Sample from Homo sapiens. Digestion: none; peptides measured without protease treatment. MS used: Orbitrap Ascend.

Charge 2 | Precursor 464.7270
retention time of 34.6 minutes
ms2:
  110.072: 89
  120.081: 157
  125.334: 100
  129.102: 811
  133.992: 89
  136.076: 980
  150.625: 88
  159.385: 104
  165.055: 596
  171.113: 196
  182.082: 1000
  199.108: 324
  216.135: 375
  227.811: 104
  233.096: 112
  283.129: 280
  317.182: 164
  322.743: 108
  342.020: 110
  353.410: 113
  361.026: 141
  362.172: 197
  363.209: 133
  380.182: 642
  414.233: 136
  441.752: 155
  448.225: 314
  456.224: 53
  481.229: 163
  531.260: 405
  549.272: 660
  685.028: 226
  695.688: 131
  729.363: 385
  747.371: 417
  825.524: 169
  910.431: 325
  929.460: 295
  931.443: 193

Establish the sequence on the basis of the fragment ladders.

The precursor has m/z 464.7270 and charge 2+, which gives a neutral mass of 927.439 Da.

In the y series, reading runs from the C-terminus and begins at water plus a proton (19.018):
y1 182.082: +163.064 = Y
y2 283.129: +101.047 = T
y3 380.182: +97.053 = P
y4 481.229: +101.047 = T
From the last y ion to the whole peptide (MH+): 447.22 = a gap that this step does not resolve

Series: b; read from: N-terminus; start: a proton (1.007):
b2 216.135: +215.128 = possibly K + S (order not shown)
b3 317.182: +101.047 = T
b4 448.225: +131.043 = M
b5 549.272: +101.047 = T
b7 747.371: +198.099 = possibly P + T (order not shown)
End of the b ladder to MH+ - H2O: 163.07 = Y

Partial sequence: <215.128>TMTPTY.

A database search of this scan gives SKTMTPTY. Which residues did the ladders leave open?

SK weighs 215.127, for the gap of 215.128.
Its calculated mass is 927.437 Da, and the precursor gives 927.439.

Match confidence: 99%
Labelled peaks: 136.076: imm. Y | 182.082: y1 | 199.108: b2-NH3 | 216.135: b2 | 233.096: internal TM | 283.129: y2 | 317.182: b3 | 362.172: y3-H2O | 380.182: y3 | 448.225: b4 | 481.229: y4 | 531.260: b5-H2O | 549.272: b5 | 729.363: b7-H2O | 747.371: b7